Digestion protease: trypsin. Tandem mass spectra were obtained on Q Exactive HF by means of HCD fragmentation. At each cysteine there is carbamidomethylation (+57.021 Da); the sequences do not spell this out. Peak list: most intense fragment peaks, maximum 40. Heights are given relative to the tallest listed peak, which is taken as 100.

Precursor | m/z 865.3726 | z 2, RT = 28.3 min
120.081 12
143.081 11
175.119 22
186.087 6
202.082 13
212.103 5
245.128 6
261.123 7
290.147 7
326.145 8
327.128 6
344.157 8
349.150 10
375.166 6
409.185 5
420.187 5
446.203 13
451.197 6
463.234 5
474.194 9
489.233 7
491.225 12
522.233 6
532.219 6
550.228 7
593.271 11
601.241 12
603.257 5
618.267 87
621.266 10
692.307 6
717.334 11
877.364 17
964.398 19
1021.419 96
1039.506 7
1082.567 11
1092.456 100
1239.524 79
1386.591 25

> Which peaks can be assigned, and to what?
175.119 -> y1, 290.147 -> y2, 618.267 -> y5, 717.334 -> y6, 877.364 -> y7, 964.398 -> y8, 1021.419 -> y9, 1092.456 -> y10, 1239.524 -> y11, 1386.591 -> y12, 143.081 -> b2, 344.157 -> b4, 491.225 -> b5, 601.241 -> y5-NH3, 212.103 -> b3-H2O, 326.145 -> b4-H2O, 327.128 -> b4-NH3, 474.194 -> b5-NH3, 621.266 -> b6-NH3, 692.307 -> b7-NH3, 202.082 -> int(SN), 349.150 -> int(SNF), 409.185 -> int(NFF), 420.187 -> int(ASNF), 120.081 -> imm. F

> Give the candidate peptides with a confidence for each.
AASNFFAGSCVPCADR
Certainty: near certain